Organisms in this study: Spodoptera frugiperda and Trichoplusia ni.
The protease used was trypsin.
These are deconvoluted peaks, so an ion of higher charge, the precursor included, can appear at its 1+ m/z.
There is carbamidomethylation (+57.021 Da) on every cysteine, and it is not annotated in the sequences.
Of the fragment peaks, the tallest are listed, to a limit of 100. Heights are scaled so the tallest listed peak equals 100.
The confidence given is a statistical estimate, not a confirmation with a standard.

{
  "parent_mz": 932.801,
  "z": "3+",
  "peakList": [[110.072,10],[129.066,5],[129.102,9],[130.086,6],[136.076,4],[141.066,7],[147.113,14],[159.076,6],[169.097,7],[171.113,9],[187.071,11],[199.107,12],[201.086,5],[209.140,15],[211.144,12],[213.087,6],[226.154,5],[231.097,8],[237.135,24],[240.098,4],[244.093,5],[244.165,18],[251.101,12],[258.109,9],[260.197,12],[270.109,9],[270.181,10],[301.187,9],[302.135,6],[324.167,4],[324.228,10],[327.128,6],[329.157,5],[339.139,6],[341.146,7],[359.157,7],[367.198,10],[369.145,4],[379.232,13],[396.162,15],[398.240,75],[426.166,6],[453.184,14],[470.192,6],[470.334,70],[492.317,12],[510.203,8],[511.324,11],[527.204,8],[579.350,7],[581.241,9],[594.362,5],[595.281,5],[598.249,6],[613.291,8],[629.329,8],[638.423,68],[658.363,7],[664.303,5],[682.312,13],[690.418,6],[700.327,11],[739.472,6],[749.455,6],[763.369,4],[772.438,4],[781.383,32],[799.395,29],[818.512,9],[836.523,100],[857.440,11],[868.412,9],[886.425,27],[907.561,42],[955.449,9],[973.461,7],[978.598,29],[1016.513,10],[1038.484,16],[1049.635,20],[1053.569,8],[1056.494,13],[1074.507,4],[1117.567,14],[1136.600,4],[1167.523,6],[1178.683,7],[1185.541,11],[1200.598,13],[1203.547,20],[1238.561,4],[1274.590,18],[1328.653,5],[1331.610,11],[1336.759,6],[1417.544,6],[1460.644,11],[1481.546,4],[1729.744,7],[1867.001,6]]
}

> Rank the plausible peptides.
1. HVSSTTSVSSTEAGEGTEAAAPTPAPLLK [0.99]

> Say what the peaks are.
836.523: y8+
470.334: y4+
638.423: y6+
907.561: y9+
781.383: b8-H2O+
799.395: b8+
978.598: y10+
886.425: b9+
237.135: b2+
1049.635: y11+
1203.547: b12+
1274.590: b13+
209.140: a2+
147.113: y1+
682.312: b7-H2O+
379.232: internal-PAPL
1056.494: b11-H2O+
260.197: y2+
211.144: internal-PL
492.317: internal-PAPLL
199.107: internal-PT
700.327: b7+
1460.644: b15+
1331.610: b14+
187.071: internal-GE
1185.541: b12-H2O+
367.198: internal-APTP
110.072: immonium H
324.228: internal-PLL
868.412: b9-H2O+
955.449: b10-H2O+
258.109: internal-EAG
129.102: y1-H2O+
818.512: y8-H2O+
171.113: internal-PT-CO
231.097: internal-TE
613.291: b6+
169.097: internal-AP
1178.683: y12+
973.461: b10+
359.157: internal-TEAG
1729.744: b18-H2O+
141.066: internal-GT-H2O
130.086: y1-NH3+
739.472: y7+
159.076: internal-GT
1336.759: y14+
213.087: internal-TE-H2O
302.135: internal-TEA
201.086: internal-EA
244.093: internal-GEG
129.066: internal-AG
595.281: b6-H2O+
240.098: internal-EAG-H2O
1074.507: b11+
324.167: b3+

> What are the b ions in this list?
b2, b3, b6, b7, b8, b9, b10, b11, b12, b13, b14 and b15.